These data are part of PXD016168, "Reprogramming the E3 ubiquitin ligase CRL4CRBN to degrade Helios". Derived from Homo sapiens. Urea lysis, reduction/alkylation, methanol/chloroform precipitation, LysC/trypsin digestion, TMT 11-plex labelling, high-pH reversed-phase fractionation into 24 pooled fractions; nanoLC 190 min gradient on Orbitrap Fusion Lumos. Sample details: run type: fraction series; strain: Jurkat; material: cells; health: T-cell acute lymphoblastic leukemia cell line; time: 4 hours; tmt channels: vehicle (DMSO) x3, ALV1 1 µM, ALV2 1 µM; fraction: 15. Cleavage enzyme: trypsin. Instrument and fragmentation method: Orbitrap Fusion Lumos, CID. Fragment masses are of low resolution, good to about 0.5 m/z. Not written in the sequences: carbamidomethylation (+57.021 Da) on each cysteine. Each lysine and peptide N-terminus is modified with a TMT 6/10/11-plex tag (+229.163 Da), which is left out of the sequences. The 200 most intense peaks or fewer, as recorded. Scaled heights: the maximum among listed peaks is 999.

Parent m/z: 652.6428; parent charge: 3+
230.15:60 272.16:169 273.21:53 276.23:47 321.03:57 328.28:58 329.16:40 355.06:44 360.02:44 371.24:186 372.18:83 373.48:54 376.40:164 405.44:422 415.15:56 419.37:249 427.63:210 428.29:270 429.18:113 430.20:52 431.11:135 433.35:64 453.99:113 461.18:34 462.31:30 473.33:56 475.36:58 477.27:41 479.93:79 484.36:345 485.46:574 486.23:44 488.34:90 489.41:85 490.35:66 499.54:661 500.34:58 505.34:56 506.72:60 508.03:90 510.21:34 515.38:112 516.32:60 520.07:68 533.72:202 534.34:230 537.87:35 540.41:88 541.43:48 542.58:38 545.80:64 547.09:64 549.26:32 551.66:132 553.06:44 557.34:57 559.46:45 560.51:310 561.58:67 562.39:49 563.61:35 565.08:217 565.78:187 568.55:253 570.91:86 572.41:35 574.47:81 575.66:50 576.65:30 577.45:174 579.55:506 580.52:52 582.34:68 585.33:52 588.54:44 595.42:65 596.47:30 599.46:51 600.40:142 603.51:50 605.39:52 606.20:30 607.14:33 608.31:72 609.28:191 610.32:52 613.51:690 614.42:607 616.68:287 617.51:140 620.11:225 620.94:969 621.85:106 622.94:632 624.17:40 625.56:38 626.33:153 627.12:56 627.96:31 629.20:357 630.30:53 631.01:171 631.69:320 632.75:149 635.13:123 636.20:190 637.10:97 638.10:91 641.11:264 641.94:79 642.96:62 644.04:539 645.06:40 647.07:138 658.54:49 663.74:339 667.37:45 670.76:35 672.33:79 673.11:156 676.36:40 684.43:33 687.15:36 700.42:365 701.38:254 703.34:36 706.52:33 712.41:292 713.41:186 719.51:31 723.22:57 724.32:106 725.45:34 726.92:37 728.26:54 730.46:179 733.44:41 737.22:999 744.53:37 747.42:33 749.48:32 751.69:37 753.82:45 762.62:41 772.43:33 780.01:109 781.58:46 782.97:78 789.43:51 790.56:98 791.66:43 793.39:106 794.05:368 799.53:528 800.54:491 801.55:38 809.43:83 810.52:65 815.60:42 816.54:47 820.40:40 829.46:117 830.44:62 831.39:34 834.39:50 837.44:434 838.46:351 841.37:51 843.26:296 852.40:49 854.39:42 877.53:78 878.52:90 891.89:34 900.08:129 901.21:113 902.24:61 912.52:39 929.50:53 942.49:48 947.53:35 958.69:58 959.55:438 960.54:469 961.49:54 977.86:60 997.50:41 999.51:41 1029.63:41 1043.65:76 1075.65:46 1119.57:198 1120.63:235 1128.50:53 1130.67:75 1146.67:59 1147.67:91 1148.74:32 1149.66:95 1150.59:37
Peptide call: YFCHCCSVEIVPR (high)
PTMs: only the fixed ones
Molecular formula: C82[13C]4H131N22[15N]O23S3
Share of listed intensity explained: 30%
Bonds covered: 10 of 12
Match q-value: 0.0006
Taxon: Homo sapiens
Observed mass: 1954.907 Da
Order not fixed by the main ion series: Y1-F2, P12-R13
Assignments: y2 272.16, y3 371.24, y4 484.36, y5 613.51, y6 712.41, y7 799.53, y8 959.55, y9 1119.57, y9^2 560.51, y10^2 629.20, b2 540.41, b3 700.42, b4 837.44, b4^2 419.37, b5 997.50, b5^2 499.54, b6^2 579.55, b7^2 622.94, b9^2 737.22, b10^2 793.39, b11^2 843.26, a4 809.43